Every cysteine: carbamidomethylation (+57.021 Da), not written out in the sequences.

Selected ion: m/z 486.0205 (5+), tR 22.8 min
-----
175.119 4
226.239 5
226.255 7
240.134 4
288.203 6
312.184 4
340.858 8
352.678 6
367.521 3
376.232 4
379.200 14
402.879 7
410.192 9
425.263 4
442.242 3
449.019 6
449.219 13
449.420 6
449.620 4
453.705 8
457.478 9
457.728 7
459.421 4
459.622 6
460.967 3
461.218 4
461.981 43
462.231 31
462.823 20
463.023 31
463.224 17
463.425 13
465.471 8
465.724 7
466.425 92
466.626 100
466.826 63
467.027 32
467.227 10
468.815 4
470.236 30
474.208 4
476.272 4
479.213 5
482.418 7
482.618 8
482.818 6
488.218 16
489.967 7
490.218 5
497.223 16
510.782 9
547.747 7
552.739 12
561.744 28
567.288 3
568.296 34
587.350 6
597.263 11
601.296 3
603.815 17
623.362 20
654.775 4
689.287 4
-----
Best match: RSPEPHDSSEADS(+79.97)AEKPTHIR (confidence 99%)
Precursor error: +0.1 ppm
Explained intensity: 63%
Bonds covered: 15 of 20
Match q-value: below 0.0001
Stretches of unproven order: R1-E4, A14-E15, P17-T18
Fragment matches:
175.119 → y1
288.203 → y2
312.184 → y5++
352.678 → b6++
376.232 → y6++
410.192 → b7++
425.263 → y3
442.242 → a4
453.705 → b8++
466.425 → precursor-H3PO4^5
466.626 → precursor-H3PO4^5 isotope
466.826 → precursor-H3PO4^5 2nd isotope
467.027 → precursor-H3PO4^5 3rd isotope
470.236 → b4
476.272 → y8++
482.418 → precursor-H2O^5
482.618 → precursor-NH3^5
482.818 → precursor-NH3^5 isotope
488.218 → b9-H2O++
497.223 → b9++
510.782 → y9-H3PO4++
552.739 → b10-H2O++
561.744 → b10++
567.288 → b5
568.296 → y10-H3PO4++
597.263 → b11++
603.815 → y11-H3PO4++
623.362 → y5
654.775 → b12++
689.287 → b13-H3PO4++

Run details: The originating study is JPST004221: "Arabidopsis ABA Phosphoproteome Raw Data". Derived from Arabidopsis thaliana. Conditions of this sample: strain: Col-0; genotype: wild type; material: shoot; treatment: abscisic acid (ABA); dose: 50 µM; time: 90 min; extract: phosphopeptide enrichment (HAMMOC). Proteolytic enzyme: trypsin. Data were collected with HCD fragmentation on Q Exactive.